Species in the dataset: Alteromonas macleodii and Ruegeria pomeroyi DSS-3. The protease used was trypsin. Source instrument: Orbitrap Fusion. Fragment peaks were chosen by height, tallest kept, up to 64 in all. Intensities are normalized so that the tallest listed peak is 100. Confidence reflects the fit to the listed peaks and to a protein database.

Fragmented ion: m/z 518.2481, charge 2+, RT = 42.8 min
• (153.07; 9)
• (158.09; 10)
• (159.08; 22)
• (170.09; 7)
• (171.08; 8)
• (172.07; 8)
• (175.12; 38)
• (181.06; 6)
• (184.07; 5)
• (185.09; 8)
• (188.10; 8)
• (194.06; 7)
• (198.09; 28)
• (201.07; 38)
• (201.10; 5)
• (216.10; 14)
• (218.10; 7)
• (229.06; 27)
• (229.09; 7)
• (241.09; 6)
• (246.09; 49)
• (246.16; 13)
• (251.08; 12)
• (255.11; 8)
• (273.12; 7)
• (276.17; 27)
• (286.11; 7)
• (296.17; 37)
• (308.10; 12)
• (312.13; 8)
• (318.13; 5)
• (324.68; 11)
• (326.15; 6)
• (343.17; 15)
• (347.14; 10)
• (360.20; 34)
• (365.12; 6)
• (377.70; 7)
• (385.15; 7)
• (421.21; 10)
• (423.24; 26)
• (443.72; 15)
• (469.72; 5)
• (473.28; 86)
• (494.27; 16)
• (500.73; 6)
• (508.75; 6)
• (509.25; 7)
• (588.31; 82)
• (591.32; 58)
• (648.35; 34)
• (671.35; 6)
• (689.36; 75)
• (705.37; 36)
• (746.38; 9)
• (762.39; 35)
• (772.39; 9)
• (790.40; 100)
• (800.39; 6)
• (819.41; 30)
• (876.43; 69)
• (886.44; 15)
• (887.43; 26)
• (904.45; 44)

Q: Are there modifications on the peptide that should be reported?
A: No, nothing to report.

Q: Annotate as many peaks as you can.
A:
175.12 y1
246.16 y2
360.20 y3
473.28 y4
588.31 y5
689.36 y6
790.40 y7
904.45 y8
246.09 b2
347.14 b3
158.09 y1-NH3
343.17 y3-NH3
671.35 y6-H2O
772.39 y7-H2O
886.44 y8-H2O
887.43 y8-NH3
443.72 y8-H2O^2
229.06 b2-NH3
218.10 a2
318.13 internal TTD

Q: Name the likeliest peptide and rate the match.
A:
1) MNTTDINAR - 99%
Likely interfering peptide: GTGGGGGPAFTR (2+), giving b2 159.08, b3 216.10, b4 273.12, y2 276.17, y3 423.24, y4 494.27, y5 591.32, y6 648.35, y7 705.37, y8 762.39, y9 819.41, y10 876.43